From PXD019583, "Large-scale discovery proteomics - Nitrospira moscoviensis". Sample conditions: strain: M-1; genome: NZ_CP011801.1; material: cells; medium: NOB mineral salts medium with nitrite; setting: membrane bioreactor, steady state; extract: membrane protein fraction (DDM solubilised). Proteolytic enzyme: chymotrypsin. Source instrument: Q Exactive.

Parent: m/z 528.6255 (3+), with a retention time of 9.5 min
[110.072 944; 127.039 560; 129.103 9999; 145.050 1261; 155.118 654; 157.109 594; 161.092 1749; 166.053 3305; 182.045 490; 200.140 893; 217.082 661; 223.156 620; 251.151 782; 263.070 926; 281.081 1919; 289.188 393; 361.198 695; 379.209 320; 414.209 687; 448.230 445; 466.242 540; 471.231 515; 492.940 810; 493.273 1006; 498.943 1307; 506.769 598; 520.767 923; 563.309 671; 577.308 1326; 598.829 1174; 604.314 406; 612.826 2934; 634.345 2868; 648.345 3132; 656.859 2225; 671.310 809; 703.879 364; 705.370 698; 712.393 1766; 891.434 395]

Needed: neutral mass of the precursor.
A neutral mass of 1582.855 Da follows from (m/z − 1.00728) × 3.

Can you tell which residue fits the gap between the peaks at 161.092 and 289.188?
Observed difference: 128.096. Matching residue: lysine (K). Residue mass: 128.095.

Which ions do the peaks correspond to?
161.092 is y2; 289.188 is y3; 414.209 is b3; 471.231 is b8^2+; 520.767 is b9^2+; 577.308 is b10^2+; 604.314 is b11-NH3^2+; 612.826 is b11^2+; 648.345 is b12^2+; 671.310 is b6; 703.879 is b13-NH3^2+; 712.393 is b13^2+

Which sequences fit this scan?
{"RQEAADRNVIAAKAA": "confident"}

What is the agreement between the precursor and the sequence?
Using the theoretical m/z of 528.6253, one obtains an error of +0.5 ppm.

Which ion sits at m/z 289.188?
The peak at m/z 289.188 is the ion y3, which here means the last 3 residues (KAA), charge 1+.

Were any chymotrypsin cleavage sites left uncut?
The peptide contains none.

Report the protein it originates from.
OmpA-like domain-containing protein (NITMOv2_2507, A0A0K2GD97), residues 250 to 264.